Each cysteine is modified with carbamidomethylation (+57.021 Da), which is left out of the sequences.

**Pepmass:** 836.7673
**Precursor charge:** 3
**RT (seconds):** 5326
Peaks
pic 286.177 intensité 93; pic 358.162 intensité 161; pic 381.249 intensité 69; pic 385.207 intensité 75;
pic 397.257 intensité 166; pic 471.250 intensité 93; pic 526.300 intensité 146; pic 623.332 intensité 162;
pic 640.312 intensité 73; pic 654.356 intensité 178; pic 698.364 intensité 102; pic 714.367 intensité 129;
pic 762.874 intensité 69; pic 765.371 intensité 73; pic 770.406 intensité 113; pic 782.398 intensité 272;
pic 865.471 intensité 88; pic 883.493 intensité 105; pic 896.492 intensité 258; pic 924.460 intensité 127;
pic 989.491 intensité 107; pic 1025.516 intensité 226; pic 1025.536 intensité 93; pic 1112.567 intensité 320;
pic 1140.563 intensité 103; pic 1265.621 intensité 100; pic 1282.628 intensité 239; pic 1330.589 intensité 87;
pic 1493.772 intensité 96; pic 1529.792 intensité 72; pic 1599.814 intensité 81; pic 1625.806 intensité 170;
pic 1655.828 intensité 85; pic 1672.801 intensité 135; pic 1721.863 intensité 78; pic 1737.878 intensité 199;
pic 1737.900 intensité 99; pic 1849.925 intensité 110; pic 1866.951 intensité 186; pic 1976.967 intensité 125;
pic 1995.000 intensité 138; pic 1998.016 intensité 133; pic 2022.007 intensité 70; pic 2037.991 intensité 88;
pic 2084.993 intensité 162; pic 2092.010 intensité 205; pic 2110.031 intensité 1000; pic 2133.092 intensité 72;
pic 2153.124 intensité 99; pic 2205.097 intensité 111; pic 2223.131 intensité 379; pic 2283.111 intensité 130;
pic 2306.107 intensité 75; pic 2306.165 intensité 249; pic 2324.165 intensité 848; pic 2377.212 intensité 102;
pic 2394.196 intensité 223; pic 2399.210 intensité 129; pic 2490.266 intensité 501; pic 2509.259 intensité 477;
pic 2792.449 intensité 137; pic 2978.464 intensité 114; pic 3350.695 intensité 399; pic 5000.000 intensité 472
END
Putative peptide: LATLDQQLTELEQELEQEHLK, probability 99%
Modifications: none; Chemical formula: C108H178N28O40; Monoisotopic mass: 2507.2755 Da; Error: +1.8 ppm; Matched intensity: 48%; Observed mass: 2507.280 Da; Residues whose order the peaks leave open: L1-A2, E12-Q13, L15-E16, H19-K21
Assignments: 286.177 = b3 | 381.249 = b4-H2O | 397.257 = y3 | 526.300 = y4 | 654.356 = y5 | 698.364 = y11²⁺ | 762.874 = y12²⁺ | 770.406 = b7 | 865.471 = b8-H2O | 883.493 = b8 | 896.492 = y7 | 989.491 = y16-NH3²⁺ | 1025.536 = y8 | 1265.621 = y10-NH3 | 1282.628 = y10 | 1625.806 = y13 | 1721.863 = y14-NH3 | 1849.925 = y15-NH3 | 1866.951 = y15 | 1995.000 = y16 | 2092.010 = y17-H2O | 2110.031 = y17 | 2205.097 = y18-H2O | 2223.131 = y18 | 2306.165 = y19-H2O | 2324.165 = y19 | 2377.212 = y20-H2O

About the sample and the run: Species sampled: Adineta vaga. Sample details: material: whole animal soluble protein extract. The digest was prepared with trypsin. The instrument in this experiment was timsTOF Pro.